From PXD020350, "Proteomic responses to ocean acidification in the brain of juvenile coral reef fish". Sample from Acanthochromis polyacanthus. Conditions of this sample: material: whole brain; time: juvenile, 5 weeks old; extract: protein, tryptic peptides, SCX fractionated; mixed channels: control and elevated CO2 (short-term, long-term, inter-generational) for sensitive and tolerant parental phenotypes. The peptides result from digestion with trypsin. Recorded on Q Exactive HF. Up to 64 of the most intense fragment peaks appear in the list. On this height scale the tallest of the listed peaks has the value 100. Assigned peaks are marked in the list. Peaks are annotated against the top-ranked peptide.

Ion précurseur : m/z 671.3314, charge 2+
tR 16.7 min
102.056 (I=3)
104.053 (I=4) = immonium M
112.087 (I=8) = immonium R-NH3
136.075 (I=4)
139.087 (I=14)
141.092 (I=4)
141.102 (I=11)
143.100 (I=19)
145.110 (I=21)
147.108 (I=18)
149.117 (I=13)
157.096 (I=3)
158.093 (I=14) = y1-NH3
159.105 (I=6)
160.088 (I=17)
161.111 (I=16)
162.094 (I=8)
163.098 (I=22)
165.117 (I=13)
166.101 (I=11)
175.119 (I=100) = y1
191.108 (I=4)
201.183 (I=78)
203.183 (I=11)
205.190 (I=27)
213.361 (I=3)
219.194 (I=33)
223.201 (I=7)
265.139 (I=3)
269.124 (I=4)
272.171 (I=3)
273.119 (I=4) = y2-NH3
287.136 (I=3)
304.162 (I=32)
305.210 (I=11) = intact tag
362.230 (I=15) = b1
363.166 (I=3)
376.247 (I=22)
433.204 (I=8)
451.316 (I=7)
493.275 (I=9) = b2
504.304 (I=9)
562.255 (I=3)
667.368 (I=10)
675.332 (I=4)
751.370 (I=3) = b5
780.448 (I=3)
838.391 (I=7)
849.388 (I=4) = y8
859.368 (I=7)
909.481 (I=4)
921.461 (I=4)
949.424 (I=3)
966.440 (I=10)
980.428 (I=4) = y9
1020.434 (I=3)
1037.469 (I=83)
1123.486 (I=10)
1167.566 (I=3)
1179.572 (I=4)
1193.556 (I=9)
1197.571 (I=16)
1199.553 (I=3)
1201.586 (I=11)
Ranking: {"[+304.2054]-GMGNSLGMDR": "99%"}
Molecular formula: C46[13C]7H92N17[15N]O18S2
Precursor error: -0.1 ppm
Explained intensity: 21%
Backbone bonds with an ion: 4 of 9
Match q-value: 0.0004
Source protein: Heterogeneous nuclear ribonucleoprotein M (A0A3Q1FUW1)
Protein's organism: Acanthochromis polyacanthus
Neutral mass: 1340.648 Da
Residues the ladder does not order: G3-S5, L6-D9
Probably co-isolated: [+304.2054]-AQYIEEER [z=2] - y2 304.162, y3 433.204, b2 504.304, b3 667.368, y5 675.332, y6 838.391